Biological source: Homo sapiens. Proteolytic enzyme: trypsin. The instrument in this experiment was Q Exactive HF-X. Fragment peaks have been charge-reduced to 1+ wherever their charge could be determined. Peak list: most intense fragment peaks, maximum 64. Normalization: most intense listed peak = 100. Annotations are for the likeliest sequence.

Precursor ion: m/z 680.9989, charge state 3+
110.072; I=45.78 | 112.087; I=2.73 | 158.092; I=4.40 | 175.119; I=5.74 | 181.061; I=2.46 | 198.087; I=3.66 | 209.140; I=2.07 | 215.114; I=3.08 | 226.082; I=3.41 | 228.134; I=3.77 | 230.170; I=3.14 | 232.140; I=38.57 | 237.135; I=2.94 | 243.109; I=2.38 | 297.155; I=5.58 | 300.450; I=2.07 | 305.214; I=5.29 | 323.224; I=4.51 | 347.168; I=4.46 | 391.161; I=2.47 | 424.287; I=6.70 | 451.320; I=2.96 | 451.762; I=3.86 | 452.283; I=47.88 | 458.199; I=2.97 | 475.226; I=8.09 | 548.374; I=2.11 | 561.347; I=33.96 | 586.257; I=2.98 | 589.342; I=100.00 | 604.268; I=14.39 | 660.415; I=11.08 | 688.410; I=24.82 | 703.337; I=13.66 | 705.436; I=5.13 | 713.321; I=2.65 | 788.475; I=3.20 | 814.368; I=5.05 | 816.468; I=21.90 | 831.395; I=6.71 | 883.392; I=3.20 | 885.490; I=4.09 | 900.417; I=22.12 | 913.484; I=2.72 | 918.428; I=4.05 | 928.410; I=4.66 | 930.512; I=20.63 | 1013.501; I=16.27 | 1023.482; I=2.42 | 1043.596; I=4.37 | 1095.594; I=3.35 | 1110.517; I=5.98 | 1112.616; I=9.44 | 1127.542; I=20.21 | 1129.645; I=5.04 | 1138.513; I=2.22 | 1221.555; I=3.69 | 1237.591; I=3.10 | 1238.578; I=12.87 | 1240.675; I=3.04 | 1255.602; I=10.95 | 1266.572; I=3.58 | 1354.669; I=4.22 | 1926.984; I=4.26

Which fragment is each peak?
immonium H (110.072); immonium R-17 (112.087); y1-17 (158.092); y1 (175.119); int(HV-28) (209.140); y2-17 (215.114); int(VQ) (228.134); y2 (232.140); int(HV) (237.135); int(QN) (243.109); tag ion (305.214); y3 (347.168); a1 (424.287); b1 (452.283); y4-17 (458.199); y4 (475.226); a2 (561.347); y5-18 (586.257); b2 (589.342); y5 (604.268); a3 (660.415); b3 (688.410); y6 (703.337); a4 (788.475); y7-17 (814.368); b4 (816.468); y7 (831.395); y8-98 (900.417); b5-17 (913.484); b5 (930.512); y9-98 (1013.501); b6 (1043.596); b7-98 (1112.616); y10-98 (1127.542); b8-98 (1240.675); y11-98 (1255.602); y12-98 (1354.669)

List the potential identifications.
[TMTpro]-FHVQNLS[Phospho]QVEQDGR (99%)

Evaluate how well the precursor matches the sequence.
Against the calculated m/z of 680.9990, the error is -0.1 ppm.

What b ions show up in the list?
b1, b2, b3, b4, b5 and b6.

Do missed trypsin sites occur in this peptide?
No missed sites.

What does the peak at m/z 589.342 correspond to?
Identity of m/z 589.342: b2 - the first 2 residues (FH), charge 1+.